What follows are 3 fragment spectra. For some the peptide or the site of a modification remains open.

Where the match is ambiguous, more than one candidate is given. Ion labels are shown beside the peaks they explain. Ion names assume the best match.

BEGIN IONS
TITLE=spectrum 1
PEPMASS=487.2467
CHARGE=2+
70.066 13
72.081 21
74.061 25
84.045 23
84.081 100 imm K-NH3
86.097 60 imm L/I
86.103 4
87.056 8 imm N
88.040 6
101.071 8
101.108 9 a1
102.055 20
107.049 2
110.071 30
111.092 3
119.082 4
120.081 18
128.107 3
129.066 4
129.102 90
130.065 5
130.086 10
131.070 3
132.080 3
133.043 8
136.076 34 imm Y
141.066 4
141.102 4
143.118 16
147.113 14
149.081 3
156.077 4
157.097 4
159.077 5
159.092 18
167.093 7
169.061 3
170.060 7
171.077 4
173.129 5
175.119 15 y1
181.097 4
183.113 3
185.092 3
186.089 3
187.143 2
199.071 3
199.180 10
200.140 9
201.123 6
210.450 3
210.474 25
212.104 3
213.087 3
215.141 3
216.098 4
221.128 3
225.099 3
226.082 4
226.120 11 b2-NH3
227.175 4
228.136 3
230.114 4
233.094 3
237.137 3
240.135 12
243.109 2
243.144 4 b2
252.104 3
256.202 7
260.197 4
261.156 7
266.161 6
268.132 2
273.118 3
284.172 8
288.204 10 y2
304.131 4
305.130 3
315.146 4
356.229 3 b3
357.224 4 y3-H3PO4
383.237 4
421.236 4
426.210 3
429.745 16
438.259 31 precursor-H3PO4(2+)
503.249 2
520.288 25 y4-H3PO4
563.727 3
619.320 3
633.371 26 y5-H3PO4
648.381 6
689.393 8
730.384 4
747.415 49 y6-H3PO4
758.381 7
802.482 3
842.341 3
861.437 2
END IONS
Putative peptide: KNIYS[Phospho]IR - very strong, 99%

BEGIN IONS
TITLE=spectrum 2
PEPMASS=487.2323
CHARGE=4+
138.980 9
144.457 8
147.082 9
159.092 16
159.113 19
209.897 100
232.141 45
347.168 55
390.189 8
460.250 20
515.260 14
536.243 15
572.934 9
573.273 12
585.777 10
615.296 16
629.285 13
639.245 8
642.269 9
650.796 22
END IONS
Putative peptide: not identified

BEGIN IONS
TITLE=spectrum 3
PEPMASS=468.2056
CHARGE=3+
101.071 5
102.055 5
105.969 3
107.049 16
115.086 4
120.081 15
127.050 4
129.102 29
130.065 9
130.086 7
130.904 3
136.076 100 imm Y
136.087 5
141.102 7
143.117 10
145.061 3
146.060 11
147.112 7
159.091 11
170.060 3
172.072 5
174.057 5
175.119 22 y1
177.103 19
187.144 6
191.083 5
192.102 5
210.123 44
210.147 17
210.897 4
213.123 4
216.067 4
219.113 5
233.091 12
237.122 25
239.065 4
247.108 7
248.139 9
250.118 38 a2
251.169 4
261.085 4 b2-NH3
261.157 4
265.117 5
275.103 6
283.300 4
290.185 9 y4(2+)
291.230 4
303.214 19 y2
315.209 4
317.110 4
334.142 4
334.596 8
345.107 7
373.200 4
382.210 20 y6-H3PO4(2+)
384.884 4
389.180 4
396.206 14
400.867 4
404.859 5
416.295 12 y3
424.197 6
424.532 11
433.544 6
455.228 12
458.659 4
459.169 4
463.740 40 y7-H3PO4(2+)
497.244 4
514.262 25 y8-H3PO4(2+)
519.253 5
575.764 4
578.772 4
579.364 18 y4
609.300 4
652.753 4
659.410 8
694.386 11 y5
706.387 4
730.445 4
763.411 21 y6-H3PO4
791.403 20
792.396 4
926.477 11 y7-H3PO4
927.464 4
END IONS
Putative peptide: NYTYS[Phospho]DYIKR - very strong, 99%

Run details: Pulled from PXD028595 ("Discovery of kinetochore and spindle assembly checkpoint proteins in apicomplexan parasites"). The sample was sourced from Plasmodium berghei anka. The study seeks kinetochore and spindle assembly checkpoint proteins in apicomplexan parasites, which lack most canonical kinetochore components. Tagged candidate proteins in Plasmodium berghei were immunoprecipitated and their interacting partners identified by LC-MS/MS, leading to nine new apicomplexan kinetochore proteins. Acquisition was done on Q Exactive HF.